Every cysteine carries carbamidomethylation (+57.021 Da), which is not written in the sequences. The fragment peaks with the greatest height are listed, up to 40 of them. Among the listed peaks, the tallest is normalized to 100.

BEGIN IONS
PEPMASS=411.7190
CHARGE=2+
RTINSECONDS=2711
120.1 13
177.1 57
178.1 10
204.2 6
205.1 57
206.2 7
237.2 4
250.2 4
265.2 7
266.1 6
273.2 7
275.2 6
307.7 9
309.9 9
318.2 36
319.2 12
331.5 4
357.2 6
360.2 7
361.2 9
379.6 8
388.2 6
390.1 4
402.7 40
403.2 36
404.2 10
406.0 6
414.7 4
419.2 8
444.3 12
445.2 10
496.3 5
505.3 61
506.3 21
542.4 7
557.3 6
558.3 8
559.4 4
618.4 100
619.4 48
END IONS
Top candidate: GFLTEAGK 0.99
Mods: none
Mass error: -5.9 ppm
Cleavages seen: 5 of 7
Source protein: Acyl-CoA dehydrogenase (AB1Y20_015224, A0AB34JW50)
Protein positions: 425-432
Protein's organism: Prymnesium parvum
Residues the ladder does not order: G1-F2, G7-K8
Annotation: y2 (204.2), y3 (275.2), y4 (404.2), y5 (505.3), y6 (618.4), y6++ (309.9), b2 (205.1), b3 (318.2), b4 (419.2), a2 (177.1), prec-H2O++ (402.7), F immonium (120.1), y5 13C (506.3)

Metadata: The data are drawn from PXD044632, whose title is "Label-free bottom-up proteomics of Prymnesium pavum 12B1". Species: Prymnesium parvum. The sample: strain: 12B1; material: lyophilized cell pellet; extract: tryptic peptides (urea/SDS lysate). Proteins were proteolysed with trypsin. The instrument in this experiment was Orbitrap Fusion; ions were fragmented by CID. The fragment scans are low resolution (about ±0.5 m/z).